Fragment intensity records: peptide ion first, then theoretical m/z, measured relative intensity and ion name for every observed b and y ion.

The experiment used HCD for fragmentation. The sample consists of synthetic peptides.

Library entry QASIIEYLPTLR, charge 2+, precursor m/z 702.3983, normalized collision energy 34
ion 175.119: 15 "y1"
ion 200.103: 30 "b2"
ion 287.135: 17 "b3"
ion 288.203: 3 "y2"
ion 389.251: 2 "y3"
ion 400.219: 6 "b4"
ion 486.303: 52 "y4"
ion 513.303: 1 "b5"
ion 599.388: 26 "y5"
ion 762.451: 61 "y6"
ion 891.493: 100 "y7"
ion 1004.578: 98 "y8"
ion 1117.662: 23 "y9"
ion 1204.694: 57 "y10"
ion 1275.731: 7 "y11"

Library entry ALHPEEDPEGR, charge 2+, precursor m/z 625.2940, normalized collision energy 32
ion 175.119: 2 "y1"
ion 185.128: 1 "b2"
ion 232.140: 12 "y2"
ion 322.187: 64 "b3"
ion 361.183: 1 "y3"
ion 419.240: 1 "b4"
ion 458.236: 62 "y4"
ion 464.704: 13 "y8^2"
ion 533.233: 29 "y9^2"
ion 548.283: 1 "b5"
ion 573.263: 3 "y5"
ion 589.775: 1 "y10^2"
ion 677.325: 1 "b6"
ion 702.305: 5 "y6"
ion 792.352: 9 "b7"
ion 831.348: 5 "y7"
ion 928.401: 100 "y8"
ion 1018.448: 2 "b9"
ion 1065.460: 2 "y9"
ion 1075.469: 1 "b10"

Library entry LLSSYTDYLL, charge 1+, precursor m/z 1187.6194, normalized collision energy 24
ion 227.175: 1 "b2"
ion 245.186: 1 "y2"
ion 314.207: 2 "b3"
ion 401.239: 1 "b4"
ion 408.249: 1 "y3"
ion 523.276: 1 "y4"
ion 564.303: 9 "b5"
ion 624.324: 10 "y5"
ion 665.350: 12 "b6"
ion 780.377: 43 "b7"
ion 787.387: 7 "y6"
ion 874.419: 5 "y7"
ion 943.441: 100 "b8"
ion 961.451: 10 "y8"
ion 1056.525: 87 "b9"
ion 1074.535: 2 "y9"

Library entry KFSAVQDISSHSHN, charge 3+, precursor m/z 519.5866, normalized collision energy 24
ion 133.061: 32 "y1"
ion 247.609: 3 "y4^2"
ion 270.120: 4 "y2"
ion 276.171: 10 "b2"
ion 291.125: 7 "y5^2"
ion 331.187: 5 "b6^2"
ion 334.641: 16 "y6^2"
ion 357.152: 10 "y3"
ion 388.701: 15 "b7^2"
ion 391.183: 37 "y7^2"
ion 434.240: 4 "b4"
ion 445.243: 2 "b8^2"
ion 448.696: 7 "y8^2"
ion 488.759: 9 "b9^2"
ion 494.211: 9 "y4"
ion 512.726: 10 "y9^2"
ion 533.308: 20 "b5"
ion 562.260: 12 "y10^2"
ion 581.243: 18 "y5"
ion 597.779: 9 "y11^2"
ion 600.804: 4 "b11^2"
ion 641.295: 55 "y12^2"
ion 644.320: 5 "b12^2"
ion 661.367: 6 "b6"
ion 668.275: 63 "y6"
ion 712.849: 32 "b13^2"
ion 714.829: 100 "y13^2"
ion 776.394: 56 "b7"
ion 781.359: 7 "y7"
ion 889.478: 5 "b8"
ion 896.386: 13 "y8"
ion 1024.444: 2 "y9"

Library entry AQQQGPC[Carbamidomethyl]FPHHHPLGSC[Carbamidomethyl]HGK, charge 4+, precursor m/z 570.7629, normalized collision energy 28
ion 147.113: 13 "y1"
ion 200.103: 70 "b2"
ion 204.134: 17 "y2"
ion 328.162: 21 "b3"
ion 428.211: 56 "y8^2"
ion 455.219: 3 "y12^3"
ion 456.220: 14 "b4"
ion 513.242: 4 "b5"
ion 564.932: 29 "b15^3"
ion 565.270: 38 "y10^2"
ion 589.937: 38 "y15^3"
ion 608.944: 100 "y16^3"
ion 633.799: 6 "y11^2"
ion 645.277: 27 "y6"
ion 651.630: 27 "y17^3"
ion 682.325: 64 "y12^2"
ion 694.316: 30 "y18^3"
ion 713.315: 6 "b12^2"
ion 755.860: 18 "y13^2"
ion 758.361: 6 "y7"
ion 855.414: 45 "y8"
ion 884.401: 16 "y15^2"
ion 912.912: 48 "y16^2"

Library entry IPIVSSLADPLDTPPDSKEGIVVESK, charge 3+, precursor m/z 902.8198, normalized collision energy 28
ion 147.113: 9 "y1"
ion 211.144: 68 "b2"
ion 234.145: 20 "y2"
ion 324.228: 25 "b3"
ion 363.187: 12 "y3"
ion 423.297: 30 "b4"
ion 462.256: 12 "y4"
ion 510.329: 8 "b5"
ion 538.303: 9 "y10^2"
ion 561.324: 11 "y5"
ion 597.361: 11 "b6"
ion 692.870: 100 "y13^2"
ion 710.445: 6 "b7"
ion 731.430: 5 "y7"
ion 743.393: 41 "y14^2"
ion 781.482: 6 "b8"
ion 800.907: 11 "y15^2"
ion 860.472: 7 "y8"
ion 896.509: 48 "b9"
ion 905.975: 89 "y17^2"
ion 963.489: 21 "y18^2"
ion 999.007: 33 "y19^2"
ion 1055.549: 12 "y20^2"
ion 1075.599: 11 "y10"
ion 1099.065: 18 "y21^2"
ion 1142.581: 49 "y22^2"
ion 1192.116: 51 "y23^2"
ion 1221.672: 10 "b12"
ion 1248.658: 16 "y24^2"
ion 1287.679: 14 "y12"
ion 1297.184: 7 "y25^2"
ion 1322.720: 6 "b13"
ion 1384.732: 32 "y13"
ion 1485.780: 13 "y14"